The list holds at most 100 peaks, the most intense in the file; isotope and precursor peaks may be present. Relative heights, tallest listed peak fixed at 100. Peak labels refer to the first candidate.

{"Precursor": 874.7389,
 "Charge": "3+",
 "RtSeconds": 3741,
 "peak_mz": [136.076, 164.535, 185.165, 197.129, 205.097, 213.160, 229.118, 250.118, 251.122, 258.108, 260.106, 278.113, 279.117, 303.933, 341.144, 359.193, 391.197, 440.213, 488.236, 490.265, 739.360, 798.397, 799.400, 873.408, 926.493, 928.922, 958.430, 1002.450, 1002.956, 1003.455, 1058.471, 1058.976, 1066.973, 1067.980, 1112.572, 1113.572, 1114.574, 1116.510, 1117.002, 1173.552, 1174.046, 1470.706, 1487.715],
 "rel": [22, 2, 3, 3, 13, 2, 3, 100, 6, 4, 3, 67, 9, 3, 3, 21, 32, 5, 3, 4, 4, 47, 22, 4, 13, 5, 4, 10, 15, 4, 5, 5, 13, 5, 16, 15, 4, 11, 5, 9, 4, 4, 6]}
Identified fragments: 359.19 [y3 +PDK] | 488.24 [y4 +E] | 798.40 [y7 +PVN] | 926.49 [y8 +K] | 1112.57 [y9 +W] | 1002.45 [y17 2+] | 1066.97 [y18 2+ +E] | 1116.51 [y19 2+ +V] | 278.11 [b2 +(+57.02)-GY] | 391.20 [b3 +I] | 490.27 [b4 +V] | 1058.47 [y18-NH3 2+] | 250.12 [a2] | 185.17 [internal IV-CO] | 197.13 [internal PV] | 213.16 [internal IV] | 229.12 [internal VE] | 258.11 [internal QE] | 260.11 [internal MQ] | 341.14 [internal NEP] | 440.21 [internal PVNE] | 136.08 [immonium Y] | 251.12 [a2 iso1] | 279.12 [b2 iso1] | 799.40 [y7 iso1] | 1002.96 [y17 2+ iso1] | 1003.46 [y17 2+ iso2] | 1058.98 [y18-NH3 2+ iso1] | 1113.57 [y9 iso1] | 1114.57 [y9 iso2] | 1117.00 [y19 2+ iso1]
Candidate peptides:
1. (+57.02)-GYIVEMQEEGTTDWKPVNEPDK (confidence 35%)
Observed mass: 2621.195 Da

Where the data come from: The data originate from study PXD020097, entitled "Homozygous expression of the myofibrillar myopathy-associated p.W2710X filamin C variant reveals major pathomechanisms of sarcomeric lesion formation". The specimen is from Mus musculus. Protease for the digest: trypsin. Instrument for these spectra: Q Exactive.